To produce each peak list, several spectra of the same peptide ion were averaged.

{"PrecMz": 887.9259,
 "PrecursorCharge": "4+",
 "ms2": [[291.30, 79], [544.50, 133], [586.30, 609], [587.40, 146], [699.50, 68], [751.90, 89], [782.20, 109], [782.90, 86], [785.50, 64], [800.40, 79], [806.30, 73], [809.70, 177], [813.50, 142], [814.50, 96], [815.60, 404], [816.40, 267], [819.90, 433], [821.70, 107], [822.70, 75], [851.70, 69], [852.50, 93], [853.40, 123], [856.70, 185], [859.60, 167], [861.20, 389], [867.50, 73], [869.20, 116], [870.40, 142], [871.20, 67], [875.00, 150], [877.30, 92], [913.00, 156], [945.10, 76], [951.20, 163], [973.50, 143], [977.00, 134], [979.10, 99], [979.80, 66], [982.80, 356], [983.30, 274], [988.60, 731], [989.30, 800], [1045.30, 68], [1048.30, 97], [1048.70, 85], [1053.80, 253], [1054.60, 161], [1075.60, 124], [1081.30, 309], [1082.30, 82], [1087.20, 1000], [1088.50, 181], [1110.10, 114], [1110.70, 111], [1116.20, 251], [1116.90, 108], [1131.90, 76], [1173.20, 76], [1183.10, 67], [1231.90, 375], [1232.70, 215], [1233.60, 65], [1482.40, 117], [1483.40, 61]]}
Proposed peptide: IQKLESDISAQTEYC(+57.02)HTPC(+57.02)TVNC(+57.02)NIPVVSGK
How sure: high, 90%
Modifications: carbamidomethylation on C15, carbamidomethylation on C19 and carbamidomethylation on C23
Molecular formula: C149H242N42O52S3
Monoisotopic mass: 3547.6745 Da
Protein: Fibrinogen beta chain (Fgb, P14480)
Residues: 197-227
Taxon: Rattus norvegicus
Stretches of unproven order: I1-E5, S6-C19, T20-V21, N24-I25, P26-V28, G30-K31
Explained peaks:
y3: 291.30
y6: 586.30
y8: 813.50
y9: 973.50
y10^2: 544.50
y26^3: 979.80
b19^2: 1131.90
b21^2: 1231.90
b21^3: 821.70
b22^3: 859.60
b25^2: 1482.40
b25^3: 988.60
b29^3: 1116.20
b20-18^2: 1173.20
b15-18^2 or y23^3: 875.00
y18^2 or b27^3: 1053.80
b28^3 or y10: 1087.20
y6 M+1: 587.40

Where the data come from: The sample originates from Rattus norvegicus. For these spectra the fragmentation method was CID. Fragment tolerance: 0.5 m/z.